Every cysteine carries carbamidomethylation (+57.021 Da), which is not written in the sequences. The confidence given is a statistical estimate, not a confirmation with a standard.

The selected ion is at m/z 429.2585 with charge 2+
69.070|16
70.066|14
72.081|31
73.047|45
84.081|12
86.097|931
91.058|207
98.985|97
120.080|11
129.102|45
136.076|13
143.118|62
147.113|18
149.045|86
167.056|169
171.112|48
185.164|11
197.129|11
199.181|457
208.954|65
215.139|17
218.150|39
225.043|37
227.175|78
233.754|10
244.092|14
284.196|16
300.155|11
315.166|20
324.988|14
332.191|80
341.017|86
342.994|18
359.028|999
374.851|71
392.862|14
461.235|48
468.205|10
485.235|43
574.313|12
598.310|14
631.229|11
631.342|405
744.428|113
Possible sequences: {"ILGLENAK": 0.99}
Modifications: none; Theoretical neutral mass: 856.5018 Da; Error: +0.7 ppm; Intensity explained: 53%; Backbone bonds with an ion: 7 of 7; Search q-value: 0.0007; Measured neutral mass: 856.502 Da; Order taken from the database: none
Peak assignments: 84.081: immonium K-NH3; 86.097: immonium L/I; 129.102: y1-H2O; 143.118: int LG-CO; 147.113: y1; 171.112: int LG; 199.181: a2; 218.150: y2; 227.175: b2; 244.092: int EN; 284.196: b3; 300.155: int GLE; 315.166: y3-NH3; 332.191: y3; 461.235: y4; 574.313: y5; 631.342: y6; 744.428: y7

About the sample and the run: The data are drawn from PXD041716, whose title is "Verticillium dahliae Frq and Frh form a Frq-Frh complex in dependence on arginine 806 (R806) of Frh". The sample was obtained from Verticillium dahliae JR2. Sample details: strain: JR2; material: mycelium; medium: simulated xylem medium; time: 2 days; extract: GFP pull-down eluate. enzyme=trypsin. The instrument was Q Exactive HF. Multiply charged fragments may be listed at their singly charged m/z, since the data were charge-deconvoluted.